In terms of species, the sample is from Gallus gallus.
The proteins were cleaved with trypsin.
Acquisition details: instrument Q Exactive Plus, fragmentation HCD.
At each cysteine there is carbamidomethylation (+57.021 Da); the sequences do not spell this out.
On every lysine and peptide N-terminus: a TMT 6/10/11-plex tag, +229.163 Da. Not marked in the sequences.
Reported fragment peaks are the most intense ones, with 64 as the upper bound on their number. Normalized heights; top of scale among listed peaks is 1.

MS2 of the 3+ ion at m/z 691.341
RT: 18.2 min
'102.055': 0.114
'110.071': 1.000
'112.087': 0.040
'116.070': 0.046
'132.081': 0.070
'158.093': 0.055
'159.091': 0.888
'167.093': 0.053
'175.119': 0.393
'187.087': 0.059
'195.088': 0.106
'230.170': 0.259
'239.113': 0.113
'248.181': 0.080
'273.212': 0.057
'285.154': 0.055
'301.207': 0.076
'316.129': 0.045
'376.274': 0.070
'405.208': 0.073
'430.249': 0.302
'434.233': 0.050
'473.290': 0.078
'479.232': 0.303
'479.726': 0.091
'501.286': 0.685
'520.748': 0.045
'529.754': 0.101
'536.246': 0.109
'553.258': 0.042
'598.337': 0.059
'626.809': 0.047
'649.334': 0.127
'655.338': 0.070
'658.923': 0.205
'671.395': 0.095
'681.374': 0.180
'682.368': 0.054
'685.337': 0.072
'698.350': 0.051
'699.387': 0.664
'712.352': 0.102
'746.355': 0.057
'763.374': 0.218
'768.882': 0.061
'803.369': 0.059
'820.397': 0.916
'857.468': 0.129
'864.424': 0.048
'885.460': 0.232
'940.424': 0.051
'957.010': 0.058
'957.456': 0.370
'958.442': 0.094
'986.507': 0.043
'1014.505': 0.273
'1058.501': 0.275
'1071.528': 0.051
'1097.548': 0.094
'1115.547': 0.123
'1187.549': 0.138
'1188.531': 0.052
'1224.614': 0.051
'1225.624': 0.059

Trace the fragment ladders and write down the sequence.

A neutral mass of 2071.001 Da follows from the precursor at m/z 691.341 with charge 3+.

y ions: C-terminus first, starting mass water plus a proton (19.018):
y1 175.119: +156.101 = R
y3 405.208: +230.089 = a gap consistent with E + T, or M + V
y4 536.246: +131.038 = M
y5 649.334: +113.088 = L/I
y6 763.374: +114.040 = N
y7 820.397: +57.023 = G
y8 957.456: +137.059 = H
y9 1058.501: +101.045 = T
y10 1187.549: +129.048 = E
Delta mass, final y ion to intact peptide (MH+): 884.46 = residues left unassigned

Reading the b ions from the N-terminus, with a proton (1.007) as the start:
b1 301.207: +300.200 = A with the terminal +229.16
b2 430.249: +129.042 = E
b3 501.286: +71.037 = A
b4 598.337: +97.051 = P
b5 699.387: +101.050 = T
b6 885.460: +186.073 = W
b7 1014.505: +129.045 = E
b8 1115.547: +101.042 = T

What the steps support is AEAPTWETHGNLM[gap 230.089]R; they leave the rest open. Any L could be I.

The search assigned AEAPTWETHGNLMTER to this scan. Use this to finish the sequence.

230.089: TE, 230.090 by calculation
Total: 2071.000 Da calculated, 2071.001 Da from the precursor.

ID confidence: 0.99
Peaks accounted for: imm E = 102.055 | imm H = 110.071 | imm R-NH3 = 112.087 | y1-NH3 = 158.093 | imm W = 159.091 | internal HG-CO = 167.093 | y1 = 175.119 | internal HG = 195.088 | cleaved tag = 230.170 | internal TH = 239.113 | a1 = 273.212 | internal GNL = 285.154 | b1 = 301.207 | internal WE = 316.129 | y3 = 405.208 | b2 = 430.249 | a3 = 473.290 | y8²⁺ = 479.232 | b3 = 501.286 | y9-H2O²⁺ = 520.748 | y9²⁺ = 529.754 | y4 = 536.246 | b4 = 598.337 | b9²⁺ = 626.809 | y5 = 649.334 | a5 = 671.395 | b5-H2O = 681.374 | parent-H2O³⁺ = 685.337 | b5 = 699.387 | b11²⁺ = 712.352 | y6-NH3 = 746.355 | y6 = 763.374 | b12²⁺ = 768.882 | y7-NH3 = 803.369 | y7 = 820.397 | a6 = 857.468 | b6 = 885.460 | y8-NH3 = 940.424 | y8 = 957.456 | a7 = 986.507 | b7 = 1014.505 | y9 = 1058.501 | b8-H2O = 1097.548 | b8 = 1115.547 | y10 = 1187.549